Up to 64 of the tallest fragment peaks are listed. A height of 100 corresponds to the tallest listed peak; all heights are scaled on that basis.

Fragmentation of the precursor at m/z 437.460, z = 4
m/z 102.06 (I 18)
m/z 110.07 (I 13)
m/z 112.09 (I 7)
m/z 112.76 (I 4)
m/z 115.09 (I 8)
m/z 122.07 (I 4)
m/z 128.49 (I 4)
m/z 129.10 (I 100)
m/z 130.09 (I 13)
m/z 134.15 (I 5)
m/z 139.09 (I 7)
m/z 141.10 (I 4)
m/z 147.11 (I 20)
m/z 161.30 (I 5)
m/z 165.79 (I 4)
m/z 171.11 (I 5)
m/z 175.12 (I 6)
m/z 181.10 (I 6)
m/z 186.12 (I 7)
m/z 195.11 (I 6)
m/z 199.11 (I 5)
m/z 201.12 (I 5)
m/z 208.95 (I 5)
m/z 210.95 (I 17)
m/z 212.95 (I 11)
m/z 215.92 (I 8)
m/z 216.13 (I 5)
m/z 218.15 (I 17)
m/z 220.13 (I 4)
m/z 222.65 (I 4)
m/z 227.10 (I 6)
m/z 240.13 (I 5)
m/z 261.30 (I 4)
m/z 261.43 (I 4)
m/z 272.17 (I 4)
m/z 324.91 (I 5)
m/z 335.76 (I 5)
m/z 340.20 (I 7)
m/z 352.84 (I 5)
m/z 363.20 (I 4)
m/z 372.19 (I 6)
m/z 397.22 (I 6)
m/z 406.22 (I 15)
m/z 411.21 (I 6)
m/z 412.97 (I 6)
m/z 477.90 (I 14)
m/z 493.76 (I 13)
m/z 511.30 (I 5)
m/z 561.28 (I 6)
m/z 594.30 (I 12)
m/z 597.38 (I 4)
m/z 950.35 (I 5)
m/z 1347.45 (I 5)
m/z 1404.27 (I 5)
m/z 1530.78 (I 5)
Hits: none found
Neutral mass: 1745.811 Da

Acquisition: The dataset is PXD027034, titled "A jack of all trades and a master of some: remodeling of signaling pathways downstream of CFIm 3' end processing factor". Organism(s): Homo sapiens. Conditions of this sample: material: cultured cells (cell line). The data come from Q Exactive HF.